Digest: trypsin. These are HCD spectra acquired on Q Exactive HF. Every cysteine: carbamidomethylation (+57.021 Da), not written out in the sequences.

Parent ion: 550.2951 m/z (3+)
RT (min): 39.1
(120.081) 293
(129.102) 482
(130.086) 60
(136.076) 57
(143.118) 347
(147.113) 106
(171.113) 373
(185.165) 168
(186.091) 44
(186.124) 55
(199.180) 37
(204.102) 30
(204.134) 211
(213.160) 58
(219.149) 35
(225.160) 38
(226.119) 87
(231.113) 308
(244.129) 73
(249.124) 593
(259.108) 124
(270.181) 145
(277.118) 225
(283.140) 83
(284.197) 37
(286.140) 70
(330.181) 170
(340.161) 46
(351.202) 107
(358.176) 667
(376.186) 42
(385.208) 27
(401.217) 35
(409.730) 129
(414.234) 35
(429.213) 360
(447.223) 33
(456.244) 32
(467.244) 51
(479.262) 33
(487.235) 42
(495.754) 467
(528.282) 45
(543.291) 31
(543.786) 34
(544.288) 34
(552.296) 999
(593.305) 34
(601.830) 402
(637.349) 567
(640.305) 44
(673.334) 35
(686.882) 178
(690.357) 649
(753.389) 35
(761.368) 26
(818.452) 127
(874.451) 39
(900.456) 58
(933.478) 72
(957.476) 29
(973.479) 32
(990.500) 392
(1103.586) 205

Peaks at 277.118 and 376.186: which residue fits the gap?
The interval measures 99.068 and matches valine (V), residue mass 99.068.

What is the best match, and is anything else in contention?
- EFVAVLGDKPNQFGK: high, 99%

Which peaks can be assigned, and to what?
ion	m/z
y10 2+	552.30
b3-H2O	358.18
y6	690.36
a2	249.12
y12 2+	637.35
y1-H2O	129.10
y9 2+	495.75
y11 2+	601.83
y9	990.50
int. VA	171.11
b4-H2O	429.21
int. VA-CO	143.12
imm. F	120.08
b2	277.12
y2	204.13
y10	1103.59
y13 2+	686.88
int. VL-CO	185.17
int. VAV	270.18
y7 2+	409.73
y7	818.45
b2-H2O	259.11
y3	351.20
y1	147.11
int. DK	244.13
y8	933.48
int. LGD	286.14
y1-NH3	130.09
int. VL	213.16
y2-H2O	186.12
y8 2+	467.24
int. PNQ	340.16
b5-H2O	528.28
y9-NH3 2+	487.24
b3	376.19
int. AVL	284.20
int. LGDK	414.23
y7-NH3 2+	401.22
y6-NH3	673.33
y5	593.31
prec-H2O 3+	544.29
y10-NH3 2+	543.79
b4	447.22
y4	479.26
y9-NH3	973.48
y10-H2O 2+	543.29
int. VLGD	385.21

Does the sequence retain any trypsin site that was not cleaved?
Missed sites: 0.

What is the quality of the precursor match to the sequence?
The calculated value is m/z 550.2946, and the resulting error is +0.9 ppm.

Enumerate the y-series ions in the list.
y1, y2, y3, y4, y5, y6, y7, y8, y9, y10, y11, y12 and y13.

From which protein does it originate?
Malate synthase (aceB, Q0K9K7), residues 376 to 390.